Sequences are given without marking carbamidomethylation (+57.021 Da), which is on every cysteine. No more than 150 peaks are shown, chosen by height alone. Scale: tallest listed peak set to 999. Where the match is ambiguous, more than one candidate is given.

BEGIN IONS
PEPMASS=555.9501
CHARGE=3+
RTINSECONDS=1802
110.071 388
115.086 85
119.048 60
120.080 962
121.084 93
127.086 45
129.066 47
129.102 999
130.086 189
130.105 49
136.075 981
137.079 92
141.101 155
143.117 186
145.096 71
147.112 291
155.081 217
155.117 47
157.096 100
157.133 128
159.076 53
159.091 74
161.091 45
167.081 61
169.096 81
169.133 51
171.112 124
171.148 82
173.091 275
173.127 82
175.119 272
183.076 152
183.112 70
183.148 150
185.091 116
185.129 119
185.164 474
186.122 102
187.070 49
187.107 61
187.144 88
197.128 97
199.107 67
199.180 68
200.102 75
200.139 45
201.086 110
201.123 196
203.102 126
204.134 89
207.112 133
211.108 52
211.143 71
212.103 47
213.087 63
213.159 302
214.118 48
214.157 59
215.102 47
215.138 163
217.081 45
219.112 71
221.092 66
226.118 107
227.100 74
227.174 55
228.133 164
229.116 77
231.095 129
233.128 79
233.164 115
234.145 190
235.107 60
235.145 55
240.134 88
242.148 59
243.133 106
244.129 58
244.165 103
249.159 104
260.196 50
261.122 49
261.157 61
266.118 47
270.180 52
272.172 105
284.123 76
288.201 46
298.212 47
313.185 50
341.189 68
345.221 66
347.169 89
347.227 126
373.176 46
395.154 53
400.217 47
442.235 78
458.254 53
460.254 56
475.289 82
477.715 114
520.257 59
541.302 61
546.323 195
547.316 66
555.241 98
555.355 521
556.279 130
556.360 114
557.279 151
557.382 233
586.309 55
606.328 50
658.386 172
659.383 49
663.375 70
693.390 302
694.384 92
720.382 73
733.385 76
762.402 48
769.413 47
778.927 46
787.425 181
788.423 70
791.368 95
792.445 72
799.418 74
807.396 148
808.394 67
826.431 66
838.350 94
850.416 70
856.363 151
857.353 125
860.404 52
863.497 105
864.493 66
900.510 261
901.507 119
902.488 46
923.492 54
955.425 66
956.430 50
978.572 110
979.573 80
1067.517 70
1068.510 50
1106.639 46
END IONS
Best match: EATEEDKAVFAQLSK, 99%
Precursor mass error: +1.6 ppm; Cleavages seen: 8 of 14; Precursor neutral mass: 1664.828 Da; Order not shown by the fragments: E1-A2, T3-K7, A8-V9
Fragment matches:
mz,ion
120.080,imm(F)
121.084,imm(F) isotope
129.102,y1-H2O
130.086,y1-NH3
130.105,y1-H2O isotope
147.112,y1
173.091,a2
183.076,b2-H2O
201.086,b2
234.145,y2
284.123,b3-H2O
313.185,int AQL
347.169,int FAQ
347.227,y3
400.217,int AQLS
458.254,y4-NH3
460.254,int FAQL
475.289,y4
546.323,y5
693.390,y6
733.385,y13^2
856.363,b8-H2O
857.353,b8-NH3
863.497,y8
864.493,y8 isotope
955.425,b9-H2O
956.430,b9-H2O isotope

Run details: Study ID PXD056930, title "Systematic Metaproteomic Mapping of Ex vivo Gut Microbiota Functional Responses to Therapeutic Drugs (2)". The peptides result from digestion with trypsin. Fragmentation was carried out by HCD, with Orbitrap Exploris 480 as the instrument.